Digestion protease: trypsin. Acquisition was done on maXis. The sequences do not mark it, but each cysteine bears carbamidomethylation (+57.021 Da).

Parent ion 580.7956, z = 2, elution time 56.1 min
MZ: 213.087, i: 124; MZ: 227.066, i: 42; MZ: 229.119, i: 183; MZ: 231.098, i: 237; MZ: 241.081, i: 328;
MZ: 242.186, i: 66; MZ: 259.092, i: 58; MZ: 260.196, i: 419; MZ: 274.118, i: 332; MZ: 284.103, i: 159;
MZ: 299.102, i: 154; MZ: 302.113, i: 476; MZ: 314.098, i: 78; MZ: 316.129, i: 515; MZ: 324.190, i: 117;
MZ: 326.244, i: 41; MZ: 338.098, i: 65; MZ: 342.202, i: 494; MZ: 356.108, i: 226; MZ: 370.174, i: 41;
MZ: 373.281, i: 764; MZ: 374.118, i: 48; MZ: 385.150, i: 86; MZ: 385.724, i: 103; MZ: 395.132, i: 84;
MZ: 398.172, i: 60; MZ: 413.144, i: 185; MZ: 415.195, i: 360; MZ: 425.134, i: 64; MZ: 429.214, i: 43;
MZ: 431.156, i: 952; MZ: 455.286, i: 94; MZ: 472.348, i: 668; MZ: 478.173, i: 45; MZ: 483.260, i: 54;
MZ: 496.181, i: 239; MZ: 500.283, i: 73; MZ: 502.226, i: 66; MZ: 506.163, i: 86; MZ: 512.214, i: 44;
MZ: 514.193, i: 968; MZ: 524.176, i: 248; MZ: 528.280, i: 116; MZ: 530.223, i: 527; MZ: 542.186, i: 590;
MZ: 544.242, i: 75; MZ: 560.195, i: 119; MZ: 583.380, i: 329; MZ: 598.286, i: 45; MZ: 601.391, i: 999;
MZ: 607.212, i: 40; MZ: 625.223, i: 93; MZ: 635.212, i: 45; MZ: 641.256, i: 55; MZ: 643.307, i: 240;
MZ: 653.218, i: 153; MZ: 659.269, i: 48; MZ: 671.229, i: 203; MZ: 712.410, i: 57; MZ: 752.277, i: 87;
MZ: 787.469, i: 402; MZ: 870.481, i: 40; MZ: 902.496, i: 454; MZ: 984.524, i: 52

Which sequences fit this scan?
1. EEDWEVLLK: 99%

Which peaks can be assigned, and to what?
229.119 = int. EV, 231.098 = a2, 241.081 = b2-H2O, 242.186 = y2-H2O, 259.092 = b2, 260.196 = y2, 274.118 = int. DW-CO, 302.113 = int. DW, 316.129 = int. WE, 324.190 = int. EVL-H2O, 326.244 = int. VLL, 342.202 = int. EVL, 356.108 = b3-H2O, 373.281 = y3, 374.118 = b3, 385.724 = y6-NH3 2+, 413.144 = int. EDW-H2O, 415.195 = int. WEV, 431.156 = int. EDW, 455.286 = int. EVLL, 472.348 = y4, 528.280 = int. WEVL, 530.223 = int. DWEV, 542.186 = b4-H2O, 560.195 = b4, 583.380 = y5-H2O, 601.391 = y5, 671.229 = b5-H2O, 787.469 = y6, 902.496 = y7

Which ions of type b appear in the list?
b2, b3 and b4.

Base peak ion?
Peak m/z 601.391 -> y5: the last 5 residues (EVLLK), charge 1+.

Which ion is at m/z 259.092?
m/z 259.092 corresponds to b2, i.e. the first 2 residues (EE), charge 1+.

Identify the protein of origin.
T-complex protein 1 subunit gamma (CCT3, Q84WV1), residues 261 to 269; number of other genes with the same peptide: 1.